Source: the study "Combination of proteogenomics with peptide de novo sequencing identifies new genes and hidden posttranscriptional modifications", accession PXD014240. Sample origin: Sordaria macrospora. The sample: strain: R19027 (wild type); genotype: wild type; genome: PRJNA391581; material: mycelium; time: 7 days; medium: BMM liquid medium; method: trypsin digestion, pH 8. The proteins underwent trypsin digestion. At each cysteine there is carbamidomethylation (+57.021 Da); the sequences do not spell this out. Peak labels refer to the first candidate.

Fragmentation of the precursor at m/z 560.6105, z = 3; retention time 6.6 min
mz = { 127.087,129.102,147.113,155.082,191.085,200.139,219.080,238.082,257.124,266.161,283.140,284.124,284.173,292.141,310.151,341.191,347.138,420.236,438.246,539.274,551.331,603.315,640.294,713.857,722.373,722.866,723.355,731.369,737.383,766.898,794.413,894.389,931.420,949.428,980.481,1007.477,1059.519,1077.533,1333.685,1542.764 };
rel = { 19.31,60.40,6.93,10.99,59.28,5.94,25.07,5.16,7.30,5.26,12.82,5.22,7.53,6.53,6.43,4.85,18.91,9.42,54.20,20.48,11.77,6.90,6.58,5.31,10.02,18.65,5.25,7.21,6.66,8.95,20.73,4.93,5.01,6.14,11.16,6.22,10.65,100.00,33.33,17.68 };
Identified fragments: 147.113 is y1, 284.173 is y2, 341.191 is y3, 438.246 is y4, 551.331 is y5, 737.383 is y7, 794.413 is y8, 980.481 is y10, 1077.533 is y11, 539.274 is y11^2, 603.315 is y12^2, 1333.685 is y14, 731.369 is y15^2, 766.898 is y16^2, 219.080 is b2, 347.138 is b3, 129.102 is y1-18, 266.161 is y2-18, 420.236 is y4-18, 1059.519 is y11-18, 722.373 is y15-18^2, 722.866 is y15-17^2, 155.082 is b2-64, 283.140 is b3-64, 191.085 is a2, 200.139 is internal-AK, 257.124 is internal-AQG, 284.124 is internal-PGE, 292.141 is internal-PGH
Best match: M(ox)AQGAKPGEGGELPGHK (0.99)
Modified residues: oxidation on M1
Theoretical neutral mass: 1678.8097 Da
Precursor mass error: -0.0 ppm
Matched intensity: 87%
Backbone bonds with an ion: 13 of 16
Protein: Glutamate synthase [NADH] (SMACR_02431, A0A8S8ZNE8)
Species: Sordaria macrospora
Order not shown by the fragments: G4-A5, G8-E9, G11-E12